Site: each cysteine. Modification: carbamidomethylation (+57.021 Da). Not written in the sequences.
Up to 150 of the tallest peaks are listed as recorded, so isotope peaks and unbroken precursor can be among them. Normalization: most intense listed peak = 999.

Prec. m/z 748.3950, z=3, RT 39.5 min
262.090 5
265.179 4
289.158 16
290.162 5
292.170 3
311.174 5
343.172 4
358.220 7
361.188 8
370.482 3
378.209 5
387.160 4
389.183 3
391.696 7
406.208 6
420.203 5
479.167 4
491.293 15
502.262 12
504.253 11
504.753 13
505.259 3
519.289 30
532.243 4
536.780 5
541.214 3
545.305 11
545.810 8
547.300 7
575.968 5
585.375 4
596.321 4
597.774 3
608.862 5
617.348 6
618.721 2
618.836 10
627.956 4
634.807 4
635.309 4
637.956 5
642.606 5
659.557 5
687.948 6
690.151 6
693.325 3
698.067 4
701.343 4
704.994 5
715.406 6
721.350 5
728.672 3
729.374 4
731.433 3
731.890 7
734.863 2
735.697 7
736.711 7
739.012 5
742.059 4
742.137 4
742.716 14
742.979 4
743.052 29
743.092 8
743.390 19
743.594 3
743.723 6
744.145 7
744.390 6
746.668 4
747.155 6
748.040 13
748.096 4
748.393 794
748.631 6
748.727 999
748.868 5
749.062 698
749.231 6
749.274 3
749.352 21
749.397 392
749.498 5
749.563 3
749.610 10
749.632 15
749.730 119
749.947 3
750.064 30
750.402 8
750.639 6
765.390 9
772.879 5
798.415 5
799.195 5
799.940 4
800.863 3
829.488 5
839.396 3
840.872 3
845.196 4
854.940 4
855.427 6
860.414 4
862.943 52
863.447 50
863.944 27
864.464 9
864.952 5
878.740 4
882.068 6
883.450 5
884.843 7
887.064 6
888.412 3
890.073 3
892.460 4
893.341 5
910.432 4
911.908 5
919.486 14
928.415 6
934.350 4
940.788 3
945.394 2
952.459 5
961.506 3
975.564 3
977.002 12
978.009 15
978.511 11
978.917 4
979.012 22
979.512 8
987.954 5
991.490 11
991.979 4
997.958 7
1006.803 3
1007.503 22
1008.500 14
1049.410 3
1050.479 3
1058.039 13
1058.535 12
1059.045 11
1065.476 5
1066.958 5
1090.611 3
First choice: KYNIPVIFNFPAGHIQDNR
Probability: 99%
PTMs: none
Molecular formula: C104H155N29O27
Theoretical neutral mass: 2242.1647 Da
Bonds covered: 13 of 18
Order not shown by the fragments: P5-V6, I7-F8, H14-I15, Q16-D17, N18-R19
Marked peaks: y2 = 289.16; y4 = 532.24; y6++ = 391.70; y7 = 839.40; y7++ = 420.20; y8 = 910.43; y9 = 1007.50; y9++ = 504.25; y11++ = 634.81; y15++ = 862.94; y16++ = 919.49; y18++ = 1058.04; b2 = 292.17; b3 = 406.21; b4 = 519.29; b6 = 715.41; b8 = 975.56; b9++ = 545.31; b10++ = 618.84; b17++ = 978.01; y3-NH3 = 387.16; b3-NH3 = 389.18; b4-NH3 = 502.26; a3 = 378.21; a4 = 491.29; p-NH3+++ = 742.72; p+++ = 748.39; y2 M+1 = 290.16; y9++ M+1 = 504.75; y9++ M+2 = 505.26; b9++ M+1 = 545.81; y11++ M+1 = 635.31; p-NH3+++ M+1 = 743.05; p-NH3+++ M+2 = 743.39; p-NH3+++ M+3 = 743.72; p+++ M+1 = 748.73; p+++ M+2 = 749.06; y15++ M+1 = 863.45; y15++ M+2 = 863.94; b17++ M+1 = 978.51; b17++ M+2 = 979.01; b17++ M+3 = 979.51; y9 M+1 = 1008.50; y18++ M+1 = 1058.54; y18++ M+2 = 1059.05

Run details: The biological source of the sample is Flavobacterium sp. F52. Recorded for this sample: strain: DSM2064 (UW101); material: whole cells; medium: minimal A medium with xyloglucan. The digestion used trypsin. The spectra were recorded on Orbitrap Fusion.